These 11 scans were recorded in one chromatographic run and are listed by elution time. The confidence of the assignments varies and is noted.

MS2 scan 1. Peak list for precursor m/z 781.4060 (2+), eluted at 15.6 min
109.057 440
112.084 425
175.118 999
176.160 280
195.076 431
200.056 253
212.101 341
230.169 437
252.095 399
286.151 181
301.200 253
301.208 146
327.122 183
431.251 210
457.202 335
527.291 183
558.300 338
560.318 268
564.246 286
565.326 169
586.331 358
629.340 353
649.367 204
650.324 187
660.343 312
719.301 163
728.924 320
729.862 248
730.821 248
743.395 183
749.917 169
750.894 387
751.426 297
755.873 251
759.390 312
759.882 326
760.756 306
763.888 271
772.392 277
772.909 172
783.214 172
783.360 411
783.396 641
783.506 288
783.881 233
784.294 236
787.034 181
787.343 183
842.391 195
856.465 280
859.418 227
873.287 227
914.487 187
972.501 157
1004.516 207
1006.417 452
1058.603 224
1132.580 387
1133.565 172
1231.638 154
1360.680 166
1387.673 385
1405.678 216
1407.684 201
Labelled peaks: [(175.118, "y1 +R"), (1004.516, "y11"), (1132.580, "y12 +Q"), (301.208, "b1 +(+229.16)-A"), (558.300, "b3 +EQ"), (629.340, "b4 +A"), (743.395, "b6 +GG"), (856.465, "b7 +L"), (286.151, "y2-NH3"), (859.418, "y9-NH3"), (772.392, "precursor-H2O^2"), (772.909, "precursor-NH3^2"), (230.169, "intact tag")]
Likeliest peptide: (+229.16)-AEQAGGLGSTGTQR [secure, 99%]
Chemical formula: C60[13C]4H109N20[15N]O24 | Error: -5.4 ppm

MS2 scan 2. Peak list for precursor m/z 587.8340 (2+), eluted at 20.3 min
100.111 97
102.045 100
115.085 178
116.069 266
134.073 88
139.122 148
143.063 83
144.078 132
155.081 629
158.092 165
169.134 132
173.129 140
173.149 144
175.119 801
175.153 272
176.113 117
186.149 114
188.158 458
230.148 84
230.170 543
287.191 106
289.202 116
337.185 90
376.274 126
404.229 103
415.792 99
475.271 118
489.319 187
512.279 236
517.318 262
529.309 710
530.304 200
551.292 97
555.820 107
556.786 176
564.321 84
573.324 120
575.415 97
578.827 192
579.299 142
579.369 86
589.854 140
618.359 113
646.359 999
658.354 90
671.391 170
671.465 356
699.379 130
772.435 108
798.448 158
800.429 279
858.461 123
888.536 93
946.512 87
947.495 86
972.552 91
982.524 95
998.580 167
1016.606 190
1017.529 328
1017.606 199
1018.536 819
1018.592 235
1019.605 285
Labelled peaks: [(175.119, "y1 +R"), (529.309, "y5"), (658.354, "y6 +E"), (858.461, "y8 +SL"), (404.229, "b2 +(+229.16)-SS"), (517.318, "b3 +L"), (646.359, "b4 +E"), (800.429, "b6 +PG"), (158.092, "y1-NH3"), (512.279, "y5-NH3"), (982.524, "b8-H2O"), (289.202, "a1"), (489.319, "a3"), (772.435, "a6"), (578.827, "precursor-H2O^2"), (230.170, "intact tag")]
Likeliest peptide: (+229.16)-SSLEPGVTR [secure, 99%]
Chemical formula: C47[13C]4H88N13[15N]O17 | Error: -1.9 ppm

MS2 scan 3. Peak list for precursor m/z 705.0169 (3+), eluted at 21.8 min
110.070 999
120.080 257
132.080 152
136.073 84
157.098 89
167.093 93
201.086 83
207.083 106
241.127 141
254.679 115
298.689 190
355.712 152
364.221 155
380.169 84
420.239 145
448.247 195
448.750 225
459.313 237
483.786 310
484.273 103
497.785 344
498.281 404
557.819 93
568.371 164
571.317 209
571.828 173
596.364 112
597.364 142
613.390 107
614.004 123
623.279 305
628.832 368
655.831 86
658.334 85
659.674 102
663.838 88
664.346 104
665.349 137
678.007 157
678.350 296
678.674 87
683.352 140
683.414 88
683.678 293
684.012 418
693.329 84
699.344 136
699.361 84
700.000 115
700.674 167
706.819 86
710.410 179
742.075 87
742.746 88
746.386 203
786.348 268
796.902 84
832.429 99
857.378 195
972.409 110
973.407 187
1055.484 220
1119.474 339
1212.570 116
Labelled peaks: [(623.279, "y5"), (786.348, "y6 +Y"), (857.378, "y7 +A"), (972.409, "y8 +D"), (1119.474, "y9 +F"), (459.313, "b2 +K(+229.16)T"), (596.364, "b3 +H"), (298.689, "b3^2"), (710.410, "b4 +N"), (355.712, "b4^2"), (448.247, "b6^2 +QG"), (497.785, "b7^2 +V"), (571.317, "b8^2 +F"), (628.832, "b9^2 +D"), (664.346, "b10^2 +A"), (655.831, "b10-NH3^2"), (568.371, "a3"), (683.678, "precursor-CH4SO^3"), (699.344, "precursor-NH3^3"), (157.098, "int. GV"), (201.086, "int. AE"), (380.169, "int. HNQ"), (110.070, "immonium H"), (120.080, "immonium F"), (136.073, "immonium Y"), (684.012, "precursor-CH4SO^3 M+1")]
Likeliest peptide: K(+229.16)THNQGVFDAYTAEM(+15.99)R [favoured, 80%]; else (+229.16)-KTHNQGVFDAYTAEM(+15.99)R [outside chance, 10%]
The site of the modification is ambiguous.

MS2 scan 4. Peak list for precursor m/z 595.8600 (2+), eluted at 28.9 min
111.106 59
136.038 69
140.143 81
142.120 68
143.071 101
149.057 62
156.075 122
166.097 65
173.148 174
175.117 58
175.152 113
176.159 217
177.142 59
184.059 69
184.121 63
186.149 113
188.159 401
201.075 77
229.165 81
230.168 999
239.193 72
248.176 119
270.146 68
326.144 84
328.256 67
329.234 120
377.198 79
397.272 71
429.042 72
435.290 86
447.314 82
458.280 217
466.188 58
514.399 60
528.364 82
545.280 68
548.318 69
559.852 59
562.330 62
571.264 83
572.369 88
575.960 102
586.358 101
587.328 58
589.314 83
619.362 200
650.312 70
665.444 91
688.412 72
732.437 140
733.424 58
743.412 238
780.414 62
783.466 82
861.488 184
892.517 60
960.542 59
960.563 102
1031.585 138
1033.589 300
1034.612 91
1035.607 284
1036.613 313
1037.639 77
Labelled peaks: [(447.314, "y2 +K(+229.16)A"), (562.330, "y3 +D"), (619.362, "y4 +G"), (732.437, "y5 +L"), (861.488, "y6 +E"), (329.234, "b1 +(+229.16)-V"), (458.280, "b2 +E"), (743.412, "b5 +LGD"), (586.358, "precursor-H2O^2"), (230.168, "intact tag")]
Likeliest peptide: (+229.16)-VELGDK(+229.16)A isolated at M+1 [probable, 95%]
Chemical formula: C47[13C]8H94N10[15N]2O16

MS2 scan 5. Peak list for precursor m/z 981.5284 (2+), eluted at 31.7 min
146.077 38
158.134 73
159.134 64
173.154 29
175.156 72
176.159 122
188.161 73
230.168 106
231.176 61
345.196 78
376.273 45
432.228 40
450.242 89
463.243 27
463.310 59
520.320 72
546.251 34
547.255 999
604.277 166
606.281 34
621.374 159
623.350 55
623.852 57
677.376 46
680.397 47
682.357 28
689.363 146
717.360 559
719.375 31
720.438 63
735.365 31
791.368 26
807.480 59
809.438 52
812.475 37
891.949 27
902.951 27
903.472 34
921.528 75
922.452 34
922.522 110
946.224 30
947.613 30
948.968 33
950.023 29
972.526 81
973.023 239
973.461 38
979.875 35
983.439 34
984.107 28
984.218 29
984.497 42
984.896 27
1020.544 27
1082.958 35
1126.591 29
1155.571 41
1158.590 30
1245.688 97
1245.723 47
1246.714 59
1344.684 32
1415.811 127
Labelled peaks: [(376.273, "y1 +K(+229.16)"), (463.310, "y2 +S"), (520.320, "y3 +G"), (621.374, "y4 +T"), (720.438, "y5 +V"), (807.480, "y6 +S"), (921.528, "y7 +N"), (1245.688, "y10 +PQV"), (623.350, "y10^2"), (1415.811, "y12 +GI"), (809.438, "y14^2 +SN(+0.98)"), (345.196, "b1 +(+229.16)-D"), (432.228, "b2 +S"), (547.255, "b3 +N(+0.98)"), (604.277, "b4 +G"), (717.360, "b5 +I"), (1155.571, "b9"), (689.363, "a5"), (972.526, "precursor-H2O^2"), (973.023, "precursor-NH3^2"), (230.168, "intact tag"), (623.852, "y10^2 M+1")]
Likeliest peptide: (+229.16)-DSN(+0.98)GIPQVNSVTGSK(+229.16) [secure, 99%]
Chemical formula: C77[13C]8H142N20[15N]2O30 | Error: -2.5 ppm

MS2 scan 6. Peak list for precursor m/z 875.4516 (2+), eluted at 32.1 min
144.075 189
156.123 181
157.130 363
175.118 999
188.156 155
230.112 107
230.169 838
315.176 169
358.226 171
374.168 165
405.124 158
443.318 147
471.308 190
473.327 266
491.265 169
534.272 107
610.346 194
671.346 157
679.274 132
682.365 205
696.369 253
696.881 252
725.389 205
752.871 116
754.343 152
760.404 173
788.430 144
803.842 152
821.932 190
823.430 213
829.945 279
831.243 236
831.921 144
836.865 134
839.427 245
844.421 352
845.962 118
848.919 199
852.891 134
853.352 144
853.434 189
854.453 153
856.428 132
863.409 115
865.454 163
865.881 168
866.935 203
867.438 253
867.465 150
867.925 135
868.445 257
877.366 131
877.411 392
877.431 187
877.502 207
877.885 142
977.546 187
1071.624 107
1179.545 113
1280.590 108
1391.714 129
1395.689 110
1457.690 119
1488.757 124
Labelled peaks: [(175.118, "y1 +R"), (679.274, "y5"), (863.409, "y7 +LA"), (358.226, "b1 +(+229.16)-Q"), (471.308, "b2 +L"), (788.430, "b5 +TSE"), (1071.624, "b8 +VLA"), (374.168, "y3-NH3"), (1457.690, "b11-NH3"), (443.318, "a2"), (866.935, "precursor-NH3^2"), (230.169, "intact tag"), (867.438, "precursor-NH3^2 M+1")]
Likeliest peptide: (+229.16)-QLTSEVLAQC(+57.02)DTR [secure, 99%]
Chemical formula: C69[13C]4H125N20[15N]O26S | Error: -2.5 ppm

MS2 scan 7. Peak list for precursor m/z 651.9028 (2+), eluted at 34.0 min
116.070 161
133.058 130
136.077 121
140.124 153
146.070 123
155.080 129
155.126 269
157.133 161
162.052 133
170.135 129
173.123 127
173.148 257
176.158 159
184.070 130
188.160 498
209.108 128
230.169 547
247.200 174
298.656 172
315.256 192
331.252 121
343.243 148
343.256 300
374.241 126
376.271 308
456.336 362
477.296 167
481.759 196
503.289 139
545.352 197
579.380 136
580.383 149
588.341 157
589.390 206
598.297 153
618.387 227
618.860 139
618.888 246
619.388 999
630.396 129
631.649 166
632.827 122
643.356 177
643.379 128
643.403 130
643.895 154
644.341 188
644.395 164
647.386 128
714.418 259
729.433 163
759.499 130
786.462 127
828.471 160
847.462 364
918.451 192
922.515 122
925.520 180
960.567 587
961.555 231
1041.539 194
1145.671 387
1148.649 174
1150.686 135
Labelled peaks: [(376.271, "y1 +K(+229.16)"), (589.390, "y4 +GGV"), (847.462, "y6 +Q(+0.98)E"), (960.567, "y7 +L"), (343.256, "b1 +(+229.16)-I"), (456.336, "b2 +L"), (714.418, "b4 +Q(+0.98)E"), (828.471, "b6 +GG"), (315.256, "a1"), (643.403, "precursor-NH3^2"), (230.169, "intact tag")]
Likeliest peptide: (+229.16)-ILQ(+0.98)EGGVK(+229.16) [probable, 95%]
Chemical formula: C53[13C]8H105N11[15N]2O17 | Error: -3.8 ppm

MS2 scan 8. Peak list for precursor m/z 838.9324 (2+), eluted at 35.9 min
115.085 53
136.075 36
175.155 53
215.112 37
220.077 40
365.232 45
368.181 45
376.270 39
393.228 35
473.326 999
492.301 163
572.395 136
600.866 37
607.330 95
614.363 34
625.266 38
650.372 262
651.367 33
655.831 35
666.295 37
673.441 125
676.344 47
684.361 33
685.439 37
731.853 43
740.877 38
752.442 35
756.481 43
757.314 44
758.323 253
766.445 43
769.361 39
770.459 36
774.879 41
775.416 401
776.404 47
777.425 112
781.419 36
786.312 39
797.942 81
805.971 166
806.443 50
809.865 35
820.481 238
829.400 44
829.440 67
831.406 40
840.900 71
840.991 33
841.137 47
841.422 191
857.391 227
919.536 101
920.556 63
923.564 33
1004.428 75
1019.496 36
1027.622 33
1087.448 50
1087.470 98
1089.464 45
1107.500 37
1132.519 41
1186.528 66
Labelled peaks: [(376.270, "y1 +K(+229.16)"), (473.326, "y2 +P"), (572.395, "y3 +V"), (673.441, "y4 +T"), (820.481, "y5 +M(+15.99)"), (919.536, "y6 +V"), (393.228, "b1 +(+229.16)-Y"), (492.301, "b2 +V"), (607.330, "b3 +D"), (758.323, "b4 +C(+47.98)"), (857.391, "b5 +V"), (1004.428, "b6 +M(+15.99)"), (756.481, "y5-CH4SO"), (1087.470, "b7-H2O"), (1186.528, "b8-H2O"), (365.232, "a1"), (829.400, "a5"), (136.075, "immonium Y")]
Likeliest peptide: (+229.16)-YVDC(+47.98)VM(+15.99)TVPK(+229.16) [probable, 90%]
Chemical formula: C67[13C]8H123N13[15N]2O23S2 | Error: -3.8 ppm

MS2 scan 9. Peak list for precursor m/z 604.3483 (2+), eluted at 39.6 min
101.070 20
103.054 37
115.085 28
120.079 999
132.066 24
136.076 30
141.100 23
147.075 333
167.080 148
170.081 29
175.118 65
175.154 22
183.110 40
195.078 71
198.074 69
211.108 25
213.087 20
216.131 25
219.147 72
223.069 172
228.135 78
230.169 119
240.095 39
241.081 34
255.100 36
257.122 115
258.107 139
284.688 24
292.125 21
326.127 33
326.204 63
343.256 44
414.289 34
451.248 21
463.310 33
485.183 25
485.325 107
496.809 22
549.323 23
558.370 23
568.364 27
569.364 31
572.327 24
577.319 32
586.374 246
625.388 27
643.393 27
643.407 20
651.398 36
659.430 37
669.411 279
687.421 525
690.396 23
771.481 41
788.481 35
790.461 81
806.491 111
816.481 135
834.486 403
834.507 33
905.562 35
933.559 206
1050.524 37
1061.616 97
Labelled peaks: [(147.075, "y1 +Q"), (343.256, "b1 +(+229.16)-L"), (414.289, "b2 +A"), (485.325, "b3 +A"), (586.374, "b4 +T"), (687.421, "b5 +T"), (834.486, "b6 +F"), (933.559, "b7 +V"), (1061.616, "b8 +Q"), (257.122, "y2-H2O"), (258.107, "y2-NH3"), (568.364, "b4-H2O"), (669.411, "b5-H2O"), (816.481, "b6-H2O"), (659.430, "a5"), (806.491, "a6"), (905.562, "a7"), (228.135, "int. VQ"), (101.070, "immonium Q"), (120.079, "immonium F"), (230.169, "intact tag")]
Likeliest peptide: (+229.16)-LAATTFVQQ [secure, 99%]
Chemical formula: C52[13C]4H91N12[15N]O16 | Error: +0.8 ppm

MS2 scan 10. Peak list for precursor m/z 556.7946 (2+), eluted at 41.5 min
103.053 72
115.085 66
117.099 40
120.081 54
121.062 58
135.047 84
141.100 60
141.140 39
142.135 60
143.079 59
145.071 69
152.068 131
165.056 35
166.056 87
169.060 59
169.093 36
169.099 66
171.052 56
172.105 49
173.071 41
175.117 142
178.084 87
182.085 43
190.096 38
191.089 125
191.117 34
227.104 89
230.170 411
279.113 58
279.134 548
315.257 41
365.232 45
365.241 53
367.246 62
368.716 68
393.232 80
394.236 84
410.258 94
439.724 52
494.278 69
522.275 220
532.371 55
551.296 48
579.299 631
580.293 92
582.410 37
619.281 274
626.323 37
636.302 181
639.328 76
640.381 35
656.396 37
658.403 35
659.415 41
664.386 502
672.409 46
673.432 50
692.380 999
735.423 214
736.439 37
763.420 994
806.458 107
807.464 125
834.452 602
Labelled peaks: [(182.085, "y1 +Y"), (279.134, "y2 +P"), (393.232, "b1 +(+229.16)-Y"), (522.275, "b2 +E"), (579.299, "b3 +G"), (692.380, "b4 +L"), (763.420, "b5 +A"), (834.452, "b6 +A"), (365.241, "a1"), (494.278, "a2"), (551.296, "a3"), (664.386, "a4"), (735.423, "a5"), (806.458, "a6"), (230.170, "intact tag")]
Likeliest peptide: (+229.16)-YEGLAAPY [secure, 99%]
Chemical formula: C50[13C]4H78N9[15N]O15 | Error: -0.6 ppm

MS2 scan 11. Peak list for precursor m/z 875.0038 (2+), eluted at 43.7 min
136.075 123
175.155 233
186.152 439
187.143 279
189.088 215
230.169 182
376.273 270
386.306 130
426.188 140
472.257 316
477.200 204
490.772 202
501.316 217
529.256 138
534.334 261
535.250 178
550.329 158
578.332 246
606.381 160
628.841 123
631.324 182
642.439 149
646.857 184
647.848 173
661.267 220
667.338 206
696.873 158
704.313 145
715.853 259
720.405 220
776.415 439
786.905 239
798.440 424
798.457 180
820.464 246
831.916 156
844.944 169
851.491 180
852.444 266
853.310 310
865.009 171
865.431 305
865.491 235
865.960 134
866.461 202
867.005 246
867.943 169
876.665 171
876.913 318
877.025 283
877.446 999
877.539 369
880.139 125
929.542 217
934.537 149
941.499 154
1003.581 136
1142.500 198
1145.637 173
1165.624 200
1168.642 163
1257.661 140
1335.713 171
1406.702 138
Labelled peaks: [(376.273, "y1 +K(+229.16)"), (820.464, "y5"), (1335.713, "y10"), (501.316, "b3 +(+229.16)-AIS"), (929.542, "b7"), (1145.637, "b9 +TD"), (798.457, "b6-H2O"), (230.169, "intact tag")]
Likeliest peptide: (+229.16)-AISESVLTDDLK(+229.16) [outside chance, 35%]

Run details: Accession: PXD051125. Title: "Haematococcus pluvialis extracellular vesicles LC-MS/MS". Experimental condition: organism: Haematococcus pluvialis; material: extracellular vesicles from culture medium; treatment: high light (350 µmol/m2/s) and sodium acetate (45 mM) stress; extract: exosome protein extraction kit, tryptic peptides; method: TMT labelling, HPLC fractionation, LC-MS/MS. Proteins were proteolysed with trypsin.